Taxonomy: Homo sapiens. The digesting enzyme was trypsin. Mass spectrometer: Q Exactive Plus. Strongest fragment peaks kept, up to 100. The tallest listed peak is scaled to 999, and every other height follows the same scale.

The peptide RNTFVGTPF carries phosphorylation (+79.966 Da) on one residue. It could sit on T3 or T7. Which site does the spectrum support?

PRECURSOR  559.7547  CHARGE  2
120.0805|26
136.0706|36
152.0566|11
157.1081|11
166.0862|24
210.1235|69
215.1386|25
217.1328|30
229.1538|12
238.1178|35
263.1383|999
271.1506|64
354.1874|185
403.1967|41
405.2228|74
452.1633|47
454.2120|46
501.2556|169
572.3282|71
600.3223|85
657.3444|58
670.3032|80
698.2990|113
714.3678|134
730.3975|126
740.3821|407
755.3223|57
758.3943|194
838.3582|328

Compatible with b3 at 452.1633, b5 at 698.2990 and b6 at 755.3223: T3. Not compatible: T7. The location is T3: RNT[+79.9663]FVGTPF.

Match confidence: high
Fragment ions: 263.1383: y2; 838.3582: b7-H2O; 758.3943: b7-H3PO4; 354.1874: b3-H3PO4; 501.2556: b4-H3PO4; 698.2990: b5; 600.3223: b5-H3PO4; 670.3032: a5; 271.1506: b2; 657.3444: b6-H3PO4; 755.3223: b6; 452.1633: b3; 403.1967: y4-H2O; 120.0805: imm(F); 166.0862: y1